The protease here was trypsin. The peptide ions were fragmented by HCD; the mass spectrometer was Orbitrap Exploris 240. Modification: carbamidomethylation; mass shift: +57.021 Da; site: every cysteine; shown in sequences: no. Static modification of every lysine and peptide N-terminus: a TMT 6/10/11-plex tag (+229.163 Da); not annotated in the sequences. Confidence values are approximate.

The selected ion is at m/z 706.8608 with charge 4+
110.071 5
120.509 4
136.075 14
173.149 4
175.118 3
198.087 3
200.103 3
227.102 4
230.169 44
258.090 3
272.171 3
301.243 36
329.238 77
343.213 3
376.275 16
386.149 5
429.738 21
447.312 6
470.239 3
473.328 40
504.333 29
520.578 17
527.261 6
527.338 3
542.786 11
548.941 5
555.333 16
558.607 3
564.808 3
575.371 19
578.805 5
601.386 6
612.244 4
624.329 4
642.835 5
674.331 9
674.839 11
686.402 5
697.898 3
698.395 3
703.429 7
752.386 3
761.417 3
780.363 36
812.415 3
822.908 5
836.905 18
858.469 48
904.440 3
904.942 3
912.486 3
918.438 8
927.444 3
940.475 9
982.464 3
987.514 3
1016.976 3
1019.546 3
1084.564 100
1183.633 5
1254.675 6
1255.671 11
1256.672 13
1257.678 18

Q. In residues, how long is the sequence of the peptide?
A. 22 residues in total.

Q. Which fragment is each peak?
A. 230.17 tag ion; 780.36 b12++; 504.33 y3; 575.37 y4; 836.91 b13++; 520.58 b12+++; 376.28 y1; 136.08 immonium Y; 918.44 b14++; 703.43 y5; 447.31 y2; 686.40 y5-NH3; 110.07 immonium H; 578.81 b9++; 642.84 b10++; 624.33 b4; 752.39 b5; 1019.55 b8; 200.10 internal AGA; 1016.98 b16-H2O++; 982.46 b15++

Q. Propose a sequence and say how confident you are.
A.
  EAGHQGPLHQCDIYQSAQAGAK [0.99]
Looks chimeric with: VPEPCQPK, 2+, precursor 706.90. Ions: 473.33 y2; 555.33 b3; 601.39 y3; 761.42 y4; 812.42 b5; 858.47 y5; 940.48 b6; 987.51 y6; 1084.56 y7